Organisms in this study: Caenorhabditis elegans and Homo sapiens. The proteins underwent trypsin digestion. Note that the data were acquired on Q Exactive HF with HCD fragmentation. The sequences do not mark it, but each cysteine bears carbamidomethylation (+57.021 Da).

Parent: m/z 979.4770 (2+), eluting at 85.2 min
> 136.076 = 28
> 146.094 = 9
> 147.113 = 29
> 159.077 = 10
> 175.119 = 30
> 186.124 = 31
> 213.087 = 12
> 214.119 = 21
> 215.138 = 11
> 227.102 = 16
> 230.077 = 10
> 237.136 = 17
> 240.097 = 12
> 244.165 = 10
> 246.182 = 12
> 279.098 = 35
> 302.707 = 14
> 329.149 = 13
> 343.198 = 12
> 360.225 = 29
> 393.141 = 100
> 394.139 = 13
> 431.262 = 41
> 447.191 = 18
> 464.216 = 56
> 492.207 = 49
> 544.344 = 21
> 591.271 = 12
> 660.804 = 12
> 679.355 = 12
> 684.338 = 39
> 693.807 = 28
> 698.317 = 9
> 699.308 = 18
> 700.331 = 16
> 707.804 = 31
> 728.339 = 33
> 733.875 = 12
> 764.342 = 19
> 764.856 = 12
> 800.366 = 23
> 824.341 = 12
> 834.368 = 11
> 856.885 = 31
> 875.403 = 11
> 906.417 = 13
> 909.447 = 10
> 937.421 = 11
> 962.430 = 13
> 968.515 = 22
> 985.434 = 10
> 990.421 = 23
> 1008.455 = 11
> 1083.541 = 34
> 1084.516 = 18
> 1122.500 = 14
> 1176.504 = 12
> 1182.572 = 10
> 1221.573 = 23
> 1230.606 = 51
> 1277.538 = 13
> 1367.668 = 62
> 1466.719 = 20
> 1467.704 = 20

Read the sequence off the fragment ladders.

Neutral mass 1956.939 Da (precursor m/z 979.4770, 2+).

Series: y; read from: C-terminus; start: water plus a proton (19.018):
y1 147.113: +128.095 = K
y2 246.182: +99.069 = V
y3 360.225: +114.043 = N
y4 431.262: +71.037 = A
y5 544.344: +113.082 = L/I
y? 968.515: +424.171 = a gap, not read here
y? 1083.541: +115.026 = D
y? 1230.606: +147.065 = F
y? 1367.668: +137.062 = H
y? 1466.719: +99.051 = V
Interval from the last y ion to the full peptide (MH+): 491.23 = a gap, not read here

b fragments, read from the N-terminus, starting with one proton (1.007):
b2 279.098: +278.091 = a gap (could be D + Y, or F + M, or M + M(+15.99), in either order)
b3 393.141: +114.043 = N
b4 492.207: +99.066 = V
b5 591.271: +99.064 = V
b6 728.339: +137.068 = H
b7 875.403: +147.064 = F
b8 990.421: +115.018 = D
b? 1176.504: +186.083 = a gap (could be W, or A + D, or E + G, or S + V, in either order)
b? 1277.538: +101.034 = T

Between the cleavages of b 1277.538 and y 544.344, by the precursor mass: 137.07 = H

These steps get as far as [278.091]NVVHFD[186.083]THLANVK, leaving the gaps open. Any L could be I.

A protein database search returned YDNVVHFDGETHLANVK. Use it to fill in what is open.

The gap of 278.091 is YD, calculated 278.090.
The gap of 186.083 is GE, calculated 186.064.
Calculated mass 1956.933 Da; observed 1956.939 Da.

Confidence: secure
Fragment annotation: imm(Y) = 136.076; y1 = 147.113; internal NV-28 = 186.124; internal NV = 214.119; internal DN = 230.077; internal VH = 237.136; y2 = 246.182; b2 = 279.098; y3-17 = 343.198; y3 = 360.225; b3 = 393.141; y4 = 431.262; a4 = 464.216; b4 = 492.207; y5 = 544.344; b5 = 591.271; y12^2 = 684.338; b12^2 = 707.804; b6 = 728.339; y13^2 = 733.875; b13^2 = 764.342; b15^2 = 856.885; b7 = 875.403; b16^2 = 906.417; a8 = 962.430; y9 = 968.515; b8 = 990.421; y10 = 1083.541; b10 = 1176.504; y11 = 1230.606; b11 = 1277.538; y12 = 1367.668; y13 = 1466.719